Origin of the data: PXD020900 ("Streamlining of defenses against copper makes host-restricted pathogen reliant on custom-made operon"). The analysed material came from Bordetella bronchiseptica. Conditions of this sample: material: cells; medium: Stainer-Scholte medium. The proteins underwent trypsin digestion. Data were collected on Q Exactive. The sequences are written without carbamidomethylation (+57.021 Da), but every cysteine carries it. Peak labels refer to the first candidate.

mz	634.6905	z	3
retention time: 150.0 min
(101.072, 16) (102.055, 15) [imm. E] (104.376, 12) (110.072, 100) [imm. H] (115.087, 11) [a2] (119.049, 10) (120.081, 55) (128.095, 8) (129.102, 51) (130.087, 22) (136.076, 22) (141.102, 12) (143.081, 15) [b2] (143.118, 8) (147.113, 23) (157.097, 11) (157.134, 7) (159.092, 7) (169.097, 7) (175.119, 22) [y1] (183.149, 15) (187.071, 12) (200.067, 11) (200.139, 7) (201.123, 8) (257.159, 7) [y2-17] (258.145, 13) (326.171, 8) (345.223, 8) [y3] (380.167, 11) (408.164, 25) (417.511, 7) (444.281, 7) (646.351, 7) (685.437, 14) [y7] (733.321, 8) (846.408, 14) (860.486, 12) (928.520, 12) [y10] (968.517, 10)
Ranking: {"AAAGAIHATPLGGEGGLIAVR": "90%"}
PTMs: none | Error: +0.7 ppm | Intensity explained: 31% | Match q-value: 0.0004 | Species: Bordetella bronchiseptica | Observed mass: 1901.050 Da | Order taken from the database: A3-L11, G12-E14, G15-I18, A19-V20